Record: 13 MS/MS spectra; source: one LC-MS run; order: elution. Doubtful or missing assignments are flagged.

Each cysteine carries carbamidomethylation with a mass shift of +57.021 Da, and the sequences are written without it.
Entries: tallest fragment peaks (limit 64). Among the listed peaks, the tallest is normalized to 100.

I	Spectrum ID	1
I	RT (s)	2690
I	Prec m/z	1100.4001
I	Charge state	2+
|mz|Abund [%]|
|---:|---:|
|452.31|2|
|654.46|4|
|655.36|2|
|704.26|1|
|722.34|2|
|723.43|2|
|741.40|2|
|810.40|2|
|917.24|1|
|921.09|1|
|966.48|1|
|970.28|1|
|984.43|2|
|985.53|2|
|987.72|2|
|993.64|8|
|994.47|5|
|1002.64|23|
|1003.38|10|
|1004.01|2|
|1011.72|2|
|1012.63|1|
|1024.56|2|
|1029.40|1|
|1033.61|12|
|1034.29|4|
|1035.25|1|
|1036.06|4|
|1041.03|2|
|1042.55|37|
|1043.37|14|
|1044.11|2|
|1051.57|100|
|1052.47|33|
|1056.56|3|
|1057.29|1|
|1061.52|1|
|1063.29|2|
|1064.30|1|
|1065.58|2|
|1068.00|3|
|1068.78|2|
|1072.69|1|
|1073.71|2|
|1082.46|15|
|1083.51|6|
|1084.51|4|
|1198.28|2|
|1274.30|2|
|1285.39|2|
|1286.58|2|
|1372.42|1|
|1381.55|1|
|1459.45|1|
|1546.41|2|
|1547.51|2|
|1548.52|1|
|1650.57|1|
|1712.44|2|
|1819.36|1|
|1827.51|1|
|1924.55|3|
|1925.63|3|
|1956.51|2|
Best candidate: APLVASDSSSSGGS(ph)DS(ph)EDDEK - tentative, 55%; alternatively APLVASDSSSS(ph)GGSDS(ph)EDDEK - speculative, 25%; alternatively APLVASDSSSS(ph)GGS(ph)DSEDDEK - speculative, 10%; alternatively APLVASDSSS(ph)SGGSDS(ph)EDDEK - speculative, 5%
Source protein: Serine/threonine-protein phosphatase 6 regulatory subunit 2 (Ppp6r2, Q8R3Q2)
Species: Mus musculus
Interpreted peaks (best match): 654.46 is b7, 1002.64 is b11, 1924.55 is b19, 1650.57 is y16-98, 984.43 is b11-18, 1042.55 is b12-17, 1051.57 is parent-98^2, 655.36 is b7+i, 1925.63 is b19+i

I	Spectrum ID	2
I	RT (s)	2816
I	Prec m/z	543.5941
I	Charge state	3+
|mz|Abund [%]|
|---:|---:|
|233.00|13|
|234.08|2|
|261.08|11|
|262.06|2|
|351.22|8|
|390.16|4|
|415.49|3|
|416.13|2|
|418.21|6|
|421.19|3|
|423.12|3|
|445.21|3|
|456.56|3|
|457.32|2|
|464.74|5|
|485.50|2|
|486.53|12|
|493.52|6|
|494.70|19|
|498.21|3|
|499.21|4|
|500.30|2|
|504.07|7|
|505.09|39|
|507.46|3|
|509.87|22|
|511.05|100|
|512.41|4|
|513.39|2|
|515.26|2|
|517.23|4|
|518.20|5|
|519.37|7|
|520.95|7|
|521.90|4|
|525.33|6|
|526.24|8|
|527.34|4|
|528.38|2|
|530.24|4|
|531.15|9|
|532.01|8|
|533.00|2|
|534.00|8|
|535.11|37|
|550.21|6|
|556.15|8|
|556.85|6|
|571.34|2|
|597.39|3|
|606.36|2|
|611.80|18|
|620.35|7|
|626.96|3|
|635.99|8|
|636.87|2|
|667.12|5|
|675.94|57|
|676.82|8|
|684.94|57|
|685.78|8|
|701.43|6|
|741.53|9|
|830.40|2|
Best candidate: FLEQSRS(ph)PSVSPSK - good, 90%; alternatively FLEQS(ph)RSPSVSPSK - speculative, 5%
Source protein: Syndetin (Vps50, Q8CI71)
Species: Mus musculus
Interpreted peaks (best match): 418.21 is y4, 517.23 is y5 +V, 701.43 is y7 +PS, 351.22 is y7^2, 556.15 is y10^2 +SRS(ph), 620.35 is y11^2 +Q, 684.94 is y12^2 +E, 741.53 is y13^2 +L, 494.70 is y13^3, 261.08 is b2 +FL, 390.16 is b3 +E, 518.20 is b4 +Q, 571.34 is y11-98^2, 635.99 is y12-98^2, 675.94 is y12-18^2, 830.40 is b7-98, 511.05 is parent-98^3

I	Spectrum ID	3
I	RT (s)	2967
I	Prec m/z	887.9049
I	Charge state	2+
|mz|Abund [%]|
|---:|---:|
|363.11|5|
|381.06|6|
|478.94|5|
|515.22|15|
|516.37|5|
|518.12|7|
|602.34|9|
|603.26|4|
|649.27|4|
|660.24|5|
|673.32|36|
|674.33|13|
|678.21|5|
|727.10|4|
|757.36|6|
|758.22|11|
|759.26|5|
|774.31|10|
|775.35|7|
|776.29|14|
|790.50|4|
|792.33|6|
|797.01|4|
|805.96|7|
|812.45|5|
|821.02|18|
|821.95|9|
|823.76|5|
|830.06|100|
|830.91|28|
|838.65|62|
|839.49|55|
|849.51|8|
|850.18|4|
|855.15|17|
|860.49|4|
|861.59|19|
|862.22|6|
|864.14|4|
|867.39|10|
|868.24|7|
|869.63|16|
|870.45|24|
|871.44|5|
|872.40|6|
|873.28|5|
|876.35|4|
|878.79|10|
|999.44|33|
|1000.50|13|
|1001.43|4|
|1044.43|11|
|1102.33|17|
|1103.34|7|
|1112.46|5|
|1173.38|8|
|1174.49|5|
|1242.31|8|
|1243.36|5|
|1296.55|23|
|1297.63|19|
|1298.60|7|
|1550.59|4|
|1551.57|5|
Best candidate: SHSS(ph)PSLNPDASPVTAK - fair, 75%; alternatively SHS(ph)SPSLNPDASPVTAK - speculative, 15%
Source protein: PH and SEC7 domain-containing protein 3 (Psd3, Q2PFD7)
Species: Mus musculus
Interpreted peaks (best match): 515.22 is y5, 602.34 is y6 +S, 673.32 is y7 +A, 999.44 is y10 +NPD, 1112.46 is y11 +L, 1296.55 is y13 +PS, 1550.59 is y15 +SS(ph), 478.94 is b4, 776.29 is b7 +PSL, 1102.33 is b10 +NPD, 1173.38 is b11 +A, 867.39 is y9-18, 381.06 is b4-98, 678.21 is b7-98, 758.22 is b7-18, 792.33 is b8-98, 872.40 is b8-18, 862.22 is a8, 838.65 is parent-98^2, 878.79 is parent-18^2, 516.37 is y5+i, 603.26 is y6+i, 674.33 is y7+i, 759.26 is b7-18+i, 1000.50 is y10+i, 1103.34 is b10+i, 1174.49 is b11+i, 1297.63 is y13+i, 1551.57 is y15+i

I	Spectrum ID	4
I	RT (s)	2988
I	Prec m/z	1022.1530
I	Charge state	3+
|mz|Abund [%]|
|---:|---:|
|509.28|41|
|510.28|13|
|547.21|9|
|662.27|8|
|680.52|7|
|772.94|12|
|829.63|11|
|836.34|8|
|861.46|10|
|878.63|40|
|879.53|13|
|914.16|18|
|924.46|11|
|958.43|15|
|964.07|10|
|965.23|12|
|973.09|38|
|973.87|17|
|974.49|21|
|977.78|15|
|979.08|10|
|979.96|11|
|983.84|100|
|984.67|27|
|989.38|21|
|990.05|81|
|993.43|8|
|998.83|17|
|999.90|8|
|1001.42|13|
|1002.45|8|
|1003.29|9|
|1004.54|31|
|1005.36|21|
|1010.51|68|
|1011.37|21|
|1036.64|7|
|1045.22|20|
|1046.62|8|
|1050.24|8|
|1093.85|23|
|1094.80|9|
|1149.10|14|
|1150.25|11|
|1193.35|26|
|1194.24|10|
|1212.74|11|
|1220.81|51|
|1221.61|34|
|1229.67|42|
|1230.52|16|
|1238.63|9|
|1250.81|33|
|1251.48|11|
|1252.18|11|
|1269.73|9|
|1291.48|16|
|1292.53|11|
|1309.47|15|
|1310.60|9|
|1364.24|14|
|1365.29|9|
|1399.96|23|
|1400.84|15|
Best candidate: EHANIDAQSGSQAPNPSTTISPGKS(ph)PPPAK - tentative, 60%; alternatively EHANIDAQSGSQAPNPSTTIS(ph)PGKSPPPAK - speculative, 25%; alternatively EHANIDAQSGSQAPNPS(ph)TTISPGKSPPPAK - speculative, 5%
Source protein: NAD-dependent protein deacetylase sirtuin-2 (Sirt2, Q8VDQ8)
Species: Mus musculus
Interpreted peaks (best match): 509.28 is y5, 861.46 is y8 +GKS(ph), 958.43 is y9 +P, 772.94 is y15^2, 878.63 is y17^2 +PN, 914.16 is y18^2 +A, 1050.24 is y21^2 +GSQ, 1193.35 is y24^2 +AQS, 1250.81 is y25^2 +D, 1364.24 is y27^2 +NI, 1399.96 is y28^2 +A, 680.52 is b6, 1238.63 is b12, 1309.47 is b13 +A, 1010.51 is b20^2, 662.27 is b6-18, 1291.48 is b13-18, 1229.67 is b25-98^2, 1269.73 is b25-18^2, 829.63 is y17-98^2 or y16^2, 1093.85 is y22^2 or b22-18^2, 510.28 is y5+i, 1292.53 is b13-18+i, 1310.60 is b13+i

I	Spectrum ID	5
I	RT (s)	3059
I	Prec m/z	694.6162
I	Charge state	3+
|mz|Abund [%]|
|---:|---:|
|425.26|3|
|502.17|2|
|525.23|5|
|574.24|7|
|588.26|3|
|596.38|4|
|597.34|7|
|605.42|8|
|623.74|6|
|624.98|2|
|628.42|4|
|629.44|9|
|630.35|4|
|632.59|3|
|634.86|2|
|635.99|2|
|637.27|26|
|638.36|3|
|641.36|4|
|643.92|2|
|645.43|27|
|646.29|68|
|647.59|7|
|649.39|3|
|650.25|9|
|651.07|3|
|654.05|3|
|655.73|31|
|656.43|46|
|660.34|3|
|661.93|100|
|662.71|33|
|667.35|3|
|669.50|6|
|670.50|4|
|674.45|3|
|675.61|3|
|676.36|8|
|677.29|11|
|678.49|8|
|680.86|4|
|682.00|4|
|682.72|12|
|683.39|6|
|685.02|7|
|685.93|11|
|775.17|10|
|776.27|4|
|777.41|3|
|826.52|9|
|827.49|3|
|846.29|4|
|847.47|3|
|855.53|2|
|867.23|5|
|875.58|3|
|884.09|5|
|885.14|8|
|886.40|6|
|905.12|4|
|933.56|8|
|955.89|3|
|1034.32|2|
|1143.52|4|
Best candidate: TDDVS(ph)EKTS(ph)LADQEEVR - fair, 65%; alternatively TDDVSEKT(ph)S(ph)LADQEEVR - speculative, 20%; alternatively TDDVS(ph)EKT(ph)SLADQEEVR - speculative, 15%
Source protein: Phospholipid-transporting ATPase IA (Atp8a1, P70704)
Species: Mus musculus
Interpreted peaks (best match): 660.34 is y5, 775.17 is y6 +D, 846.29 is y7 +A, 826.52 is y13^2, 933.56 is y15^2 +DV, 645.43 is b11-18^2, 629.44 is y11-98^2 or b6-98, 661.93 is parent-98^3, 776.27 is y6+i

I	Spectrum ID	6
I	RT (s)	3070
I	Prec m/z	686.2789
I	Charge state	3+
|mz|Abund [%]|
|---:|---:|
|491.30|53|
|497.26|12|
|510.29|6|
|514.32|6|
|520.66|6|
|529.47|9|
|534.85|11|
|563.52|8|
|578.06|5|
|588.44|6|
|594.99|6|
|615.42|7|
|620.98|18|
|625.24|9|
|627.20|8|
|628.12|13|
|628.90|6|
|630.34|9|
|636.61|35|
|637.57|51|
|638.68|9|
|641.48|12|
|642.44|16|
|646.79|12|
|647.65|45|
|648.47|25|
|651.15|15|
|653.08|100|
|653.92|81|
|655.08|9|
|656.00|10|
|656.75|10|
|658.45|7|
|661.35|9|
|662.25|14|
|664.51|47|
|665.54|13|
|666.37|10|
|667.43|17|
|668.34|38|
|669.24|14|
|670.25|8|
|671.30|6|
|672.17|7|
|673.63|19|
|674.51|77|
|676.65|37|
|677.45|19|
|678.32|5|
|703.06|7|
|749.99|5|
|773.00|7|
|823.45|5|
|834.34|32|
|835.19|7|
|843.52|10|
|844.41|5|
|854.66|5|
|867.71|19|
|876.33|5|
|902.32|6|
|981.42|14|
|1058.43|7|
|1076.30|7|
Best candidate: KDS(ph)FSQESSPSS(ph)PSDLAK - tentative, 40%; alternatively KDSFS(ph)QESSPSS(ph)PSDLAK - speculative, 25%; alternatively KDS(ph)FSQESSPSSPS(ph)DLAK - speculative, 5%
Interpreted peaks (best match): 630.34 is y6, 981.42 is y9 +PSS(ph), 491.30 is y9^2, 534.85 is y10^2 +S, 902.32 is b7, 1076.30 is b9 +SS, 627.20 is b5-18, 628.12 is b5-17, 1058.43 is b9-18

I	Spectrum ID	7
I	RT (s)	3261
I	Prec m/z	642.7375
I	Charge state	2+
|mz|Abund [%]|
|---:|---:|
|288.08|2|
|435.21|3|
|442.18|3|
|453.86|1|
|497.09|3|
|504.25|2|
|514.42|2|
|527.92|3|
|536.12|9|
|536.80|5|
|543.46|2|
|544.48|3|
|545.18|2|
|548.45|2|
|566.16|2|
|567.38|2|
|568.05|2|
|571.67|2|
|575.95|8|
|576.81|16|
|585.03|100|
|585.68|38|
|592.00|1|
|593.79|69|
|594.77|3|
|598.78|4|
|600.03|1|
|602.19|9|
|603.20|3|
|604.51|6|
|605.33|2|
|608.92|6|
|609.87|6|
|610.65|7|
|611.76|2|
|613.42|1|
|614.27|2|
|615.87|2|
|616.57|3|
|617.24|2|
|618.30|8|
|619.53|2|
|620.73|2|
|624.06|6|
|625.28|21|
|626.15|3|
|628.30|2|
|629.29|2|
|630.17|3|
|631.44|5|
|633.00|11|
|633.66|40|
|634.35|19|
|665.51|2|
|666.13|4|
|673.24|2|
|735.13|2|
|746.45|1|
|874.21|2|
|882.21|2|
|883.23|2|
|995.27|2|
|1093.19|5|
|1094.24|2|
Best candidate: QS(ph)DSNAS(ph)FLR - good, 85%; alternatively QSDS(ph)NAS(ph)FLR - speculative, 10%
Interpreted peaks (best match): 435.21 is y3 +FLR, 602.19 is y4 +S(ph), 673.24 is y5 +A, 504.25 is y4-98, 585.03 is b6-98, 666.13 is b6-17, 1093.19 is b9-17, 593.79 is parent-98^2, 633.66 is parent-18^2, 603.20 is y4+i, 1094.24 is b9-17+i

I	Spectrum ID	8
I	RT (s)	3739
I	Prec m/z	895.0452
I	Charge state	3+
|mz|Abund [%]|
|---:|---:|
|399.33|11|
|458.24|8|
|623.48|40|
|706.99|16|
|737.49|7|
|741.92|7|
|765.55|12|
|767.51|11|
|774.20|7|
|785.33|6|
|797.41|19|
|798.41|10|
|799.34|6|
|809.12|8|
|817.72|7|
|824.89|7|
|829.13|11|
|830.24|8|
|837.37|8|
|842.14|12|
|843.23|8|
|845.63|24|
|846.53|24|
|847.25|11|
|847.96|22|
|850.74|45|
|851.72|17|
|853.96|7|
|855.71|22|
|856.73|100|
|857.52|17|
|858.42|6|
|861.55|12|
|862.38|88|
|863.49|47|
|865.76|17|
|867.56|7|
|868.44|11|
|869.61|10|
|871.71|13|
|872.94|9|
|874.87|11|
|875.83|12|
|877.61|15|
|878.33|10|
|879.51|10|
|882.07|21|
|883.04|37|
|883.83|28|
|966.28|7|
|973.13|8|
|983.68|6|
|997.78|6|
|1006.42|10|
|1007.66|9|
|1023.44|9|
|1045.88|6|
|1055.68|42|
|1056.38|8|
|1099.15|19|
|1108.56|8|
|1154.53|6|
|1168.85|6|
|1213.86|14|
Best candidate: QETQSPTMSPLAS(ph)PPSS(ph)PPHYQR - tentative, 50%; alternatively QETQS(ph)PTMSPLASPPSS(ph)PPHYQR - speculative, 15%; alternatively QETQSPTMSPLAS(ph)PPS(ph)SPPHYQR - speculative, 10%; alternatively QETQS(ph)PTMS(ph)PLASPPSSPPHYQR - speculative, 5%
Interpreted peaks (best match): 797.41 is y6, 399.33 is y6^2, 623.48 is y10^2, 706.99 is y11^2 +S(ph), 847.25 is y14^2 +PLA, 1055.68 is y18^2, 1099.15 is y19^2 +S, 1213.86 is y21^2 +TQ, 842.14 is y15-98^2, 882.07 is y15-18^2, 862.38 is parent-98^3, 798.41 is y6+i

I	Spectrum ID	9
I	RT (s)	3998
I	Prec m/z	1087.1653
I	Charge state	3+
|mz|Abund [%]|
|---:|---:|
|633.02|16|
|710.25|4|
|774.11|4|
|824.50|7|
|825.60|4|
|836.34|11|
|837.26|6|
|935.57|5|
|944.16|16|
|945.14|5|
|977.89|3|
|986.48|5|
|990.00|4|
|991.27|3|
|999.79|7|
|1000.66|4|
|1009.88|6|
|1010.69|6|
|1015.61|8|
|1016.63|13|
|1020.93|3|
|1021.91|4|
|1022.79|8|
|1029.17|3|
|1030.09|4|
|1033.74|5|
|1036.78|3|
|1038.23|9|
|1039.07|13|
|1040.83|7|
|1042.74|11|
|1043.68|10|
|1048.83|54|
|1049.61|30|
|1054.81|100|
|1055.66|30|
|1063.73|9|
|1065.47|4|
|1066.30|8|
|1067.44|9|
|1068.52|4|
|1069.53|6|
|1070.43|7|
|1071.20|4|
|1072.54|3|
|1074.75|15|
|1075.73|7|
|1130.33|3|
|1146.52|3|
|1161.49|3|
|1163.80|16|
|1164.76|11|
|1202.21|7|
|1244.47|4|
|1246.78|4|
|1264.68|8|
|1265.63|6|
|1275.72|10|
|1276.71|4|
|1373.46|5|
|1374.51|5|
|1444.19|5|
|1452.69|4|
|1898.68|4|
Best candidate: ITNHEDGS(ph)PVNEPNETT(ph)PLTEPEKLPLK - fair, 65%; alternatively ITNHEDGS(ph)PVNEPNET(ph)TPLTEPEKLPLK - speculative, 15%
Source protein: Neural cell adhesion molecule 2 (Ncam2, O35136)
Species: Mus musculus
Interpreted peaks (best match): 824.50 is y7, 1264.68 is y11, 633.02 is y11^2, 774.11 is y13^2 +TT(ph), 944.16 is y16^2 +PNE, 1065.47 is y18^2 +NE, 1163.80 is y20^2 +PV, 1275.72 is y22^2 +GS(ph), 710.25 is b6, 1130.33 is b10, 1244.47 is b11 +N, 1373.46 is b12 +E, 1246.78 is y11-18, 1016.63 is y18-98^2, 836.34 is b8-98, 1146.52 is b11-98, 1038.23 is b18-18^2 or b18-17^2, 1054.81 is parent-98^3, 825.60 is y7+i, 837.26 is b8-98+i, 1265.63 is y11+i, 1374.51 is b12+i

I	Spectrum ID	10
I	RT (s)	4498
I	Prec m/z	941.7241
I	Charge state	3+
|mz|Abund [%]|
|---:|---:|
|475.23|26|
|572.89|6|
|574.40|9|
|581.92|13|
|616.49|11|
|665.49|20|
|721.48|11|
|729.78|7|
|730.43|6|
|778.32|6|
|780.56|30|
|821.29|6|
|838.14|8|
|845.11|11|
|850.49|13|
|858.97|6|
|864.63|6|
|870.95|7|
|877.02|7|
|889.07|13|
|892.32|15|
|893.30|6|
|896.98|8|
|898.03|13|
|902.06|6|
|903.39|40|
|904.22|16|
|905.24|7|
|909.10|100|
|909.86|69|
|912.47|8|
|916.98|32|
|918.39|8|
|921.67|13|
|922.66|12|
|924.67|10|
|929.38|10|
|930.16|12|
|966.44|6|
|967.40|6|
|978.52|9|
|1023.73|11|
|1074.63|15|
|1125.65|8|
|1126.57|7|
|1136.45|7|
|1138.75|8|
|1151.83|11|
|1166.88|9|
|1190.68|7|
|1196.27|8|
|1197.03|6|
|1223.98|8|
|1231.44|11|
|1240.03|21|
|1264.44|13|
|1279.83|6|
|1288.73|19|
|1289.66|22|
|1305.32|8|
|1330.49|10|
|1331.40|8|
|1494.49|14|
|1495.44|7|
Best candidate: DVMSDETNNEETES(ph)PSQEFVNITK - good, 95%
Source protein: Microtubule-associated protein 1B (Map1b, P14873)
Species: Mus musculus
Interpreted peaks: 475.23 is y4, 574.40 is y5 +V, 721.48 is y6 +F, 850.49 is y7 +E, 978.52 is y8 +Q, 581.92 is y10^2 +PS, 665.49 is y11^2 +S(ph), 729.78 is y12^2 +E, 780.56 is y13^2 +T, 845.11 is y14^2 +E, 966.44 is y16^2 +NE, 1023.73 is y17^2 +N, 1138.75 is y19^2 +ET, 1196.27 is y20^2 +D, 1305.32 is y22^2 +MS, 778.32 is b7, 892.32 is b8 +N, 1264.44 is b11 +NEE, 1494.49 is b13 +TE, 1125.65 is b19^2, 1288.73 is b22^2 +VNI, 616.49 is y11-98^2, 1190.68 is y21-98^2, 870.95 is b15-18^2, 909.10 is parent-98^3, 893.30 is b8+i, 1495.44 is b13+i

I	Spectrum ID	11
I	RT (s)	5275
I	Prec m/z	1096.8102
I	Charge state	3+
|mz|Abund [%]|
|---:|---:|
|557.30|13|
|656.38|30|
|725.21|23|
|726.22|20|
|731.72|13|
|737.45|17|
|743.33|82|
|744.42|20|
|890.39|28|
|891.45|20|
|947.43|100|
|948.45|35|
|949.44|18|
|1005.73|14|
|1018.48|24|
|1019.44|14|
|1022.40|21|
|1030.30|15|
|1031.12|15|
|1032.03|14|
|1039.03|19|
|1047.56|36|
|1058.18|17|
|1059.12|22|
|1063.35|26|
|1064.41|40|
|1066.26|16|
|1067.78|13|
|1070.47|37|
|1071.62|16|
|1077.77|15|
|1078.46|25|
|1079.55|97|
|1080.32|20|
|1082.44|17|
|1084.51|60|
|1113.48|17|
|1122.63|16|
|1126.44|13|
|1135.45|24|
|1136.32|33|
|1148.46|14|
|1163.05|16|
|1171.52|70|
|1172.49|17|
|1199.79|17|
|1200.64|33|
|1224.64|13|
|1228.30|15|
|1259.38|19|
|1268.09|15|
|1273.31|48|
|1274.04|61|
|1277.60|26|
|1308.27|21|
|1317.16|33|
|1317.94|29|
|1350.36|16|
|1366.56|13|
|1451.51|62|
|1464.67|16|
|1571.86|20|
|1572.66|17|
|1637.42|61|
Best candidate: SAPPAGDEPLAETES(ph)ES(ph)EAELAGFSPVVDVK - speculative, 20%; alternatively SAPPAGDEPLAET(ph)ESES(ph)EAELAGFSPVVDVK - speculative, 15%; alternatively SAPPAGDEPLAET(ph)ES(ph)ESEAELAGFSPVVDVK - speculative, 15%
Interpreted peaks (best match): 656.38 is y6, 743.33 is y7 +S, 890.39 is y8 +F, 947.43 is y9 +G, 1018.48 is y10 +A, 725.21 is b8, 1135.45 is b12, 1079.55 is b20^2, 1136.32 is b21^2 +L, 1171.52 is b22^2 +A, 1199.79 is b23^2 +G, 1273.31 is b24^2 +F, 1317.16 is b25^2 +S, 1464.67 is b28^2 +PVV, 1571.86 is b30^2 +DV, 1030.30 is b20-98^2, 1070.47 is b20-18^2, 1122.63 is b22-98^2, 1224.64 is b24-98^2, 1268.09 is b25-98^2, 1064.41 is parent-98^3, 744.42 is y7+i, 891.45 is y8+i, 948.45 is y9+i, 1019.44 is y10+i

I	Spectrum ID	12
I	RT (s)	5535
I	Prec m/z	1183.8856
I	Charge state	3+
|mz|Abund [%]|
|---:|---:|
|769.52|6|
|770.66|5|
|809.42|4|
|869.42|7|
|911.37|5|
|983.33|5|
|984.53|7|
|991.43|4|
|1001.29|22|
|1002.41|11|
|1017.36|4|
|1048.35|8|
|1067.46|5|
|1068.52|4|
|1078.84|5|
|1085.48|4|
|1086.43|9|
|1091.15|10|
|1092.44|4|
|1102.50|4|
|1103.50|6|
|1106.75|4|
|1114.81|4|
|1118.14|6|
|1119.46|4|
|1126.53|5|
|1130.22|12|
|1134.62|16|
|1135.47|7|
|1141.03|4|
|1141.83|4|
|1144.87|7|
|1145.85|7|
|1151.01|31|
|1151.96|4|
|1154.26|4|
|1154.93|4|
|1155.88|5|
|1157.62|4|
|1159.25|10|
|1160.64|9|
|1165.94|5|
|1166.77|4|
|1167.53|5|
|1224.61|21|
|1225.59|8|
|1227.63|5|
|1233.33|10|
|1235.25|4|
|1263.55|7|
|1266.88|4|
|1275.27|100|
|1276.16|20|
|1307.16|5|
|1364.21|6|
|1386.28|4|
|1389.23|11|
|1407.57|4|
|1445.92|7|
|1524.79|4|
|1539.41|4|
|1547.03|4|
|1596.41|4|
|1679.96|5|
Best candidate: VNPYSVIDITPLQEDQPSS(ph)PDANTEEEGVGLR - fair, 75%; alternatively VNPYSVIDITPLQEDQPS(ph)SPDANTEEEGVGLR - speculative, 10%
Source protein: Rho guanine nucleotide exchange factor 10 (Arhgef10, Q8C033)
Species: Mus musculus
Interpreted peaks (best match): 1103.50 is y10, 869.42 is y16^2, 1119.46 is y20^2, 1275.27 is y23^2 +TPL, 1389.23 is y25^2 +DI, 1001.29 is b9, 1102.50 is b10 +T, 1086.43 is y10-17, 984.53 is b9-17, 1151.01 is parent-98^3, 1002.41 is b9+i

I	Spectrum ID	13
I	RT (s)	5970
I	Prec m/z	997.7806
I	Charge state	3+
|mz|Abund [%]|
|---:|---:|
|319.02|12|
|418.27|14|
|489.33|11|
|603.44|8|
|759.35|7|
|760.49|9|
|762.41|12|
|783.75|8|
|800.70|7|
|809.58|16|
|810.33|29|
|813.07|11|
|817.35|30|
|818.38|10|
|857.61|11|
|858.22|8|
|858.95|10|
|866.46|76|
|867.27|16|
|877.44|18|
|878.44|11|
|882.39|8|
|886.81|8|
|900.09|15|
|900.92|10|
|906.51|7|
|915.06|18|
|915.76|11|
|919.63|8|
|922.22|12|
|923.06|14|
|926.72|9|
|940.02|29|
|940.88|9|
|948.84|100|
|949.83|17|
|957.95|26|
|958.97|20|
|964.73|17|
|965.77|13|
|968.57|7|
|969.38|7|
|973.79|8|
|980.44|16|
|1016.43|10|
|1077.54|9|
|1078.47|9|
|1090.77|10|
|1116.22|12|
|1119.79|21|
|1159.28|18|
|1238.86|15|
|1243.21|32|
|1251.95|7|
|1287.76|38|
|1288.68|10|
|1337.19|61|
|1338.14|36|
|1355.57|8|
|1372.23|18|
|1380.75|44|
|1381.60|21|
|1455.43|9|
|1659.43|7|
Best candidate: LDSPPPS(ph)PITEASEAAEAAEADSWAVSGR - tentative, 45%; alternatively LDS(ph)PPPSPITEASEAAEAAEADSWAVSGR - speculative, 35%
Source protein: 182 kDa tankyrase-1-binding protein (Tnks1bp1, P58871)
Species: Mus musculus
Interpreted peaks (best match): 319.02 is y3 +SGR, 418.27 is y4 +V, 489.33 is y5 +A, 762.41 is y7 +SW, 877.44 is y8 +D, 1077.54 is y10 +EA, 810.33 is y16^2, 886.81 is b17^2, 957.95 is b19^2 +AA, 1159.28 is b23^2, 1251.95 is b24^2 +W, 1287.76 is b25^2 +A, 1337.19 is b26^2 +V, 1380.75 is b27^2 +S, 1355.57 is b13-17, 973.79 is b20-98^2, 1243.21 is b24-18^2, 1238.86 is b25-98^2, 948.84 is b19-18^2 or y9, 878.44 is y8+i

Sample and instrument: The sample derives from Mus musculus. The enzyme used for digestion was trypsin. Acquired on LTQ Orbitrap Elite with CID. Fragment tolerance: 0.5 m/z.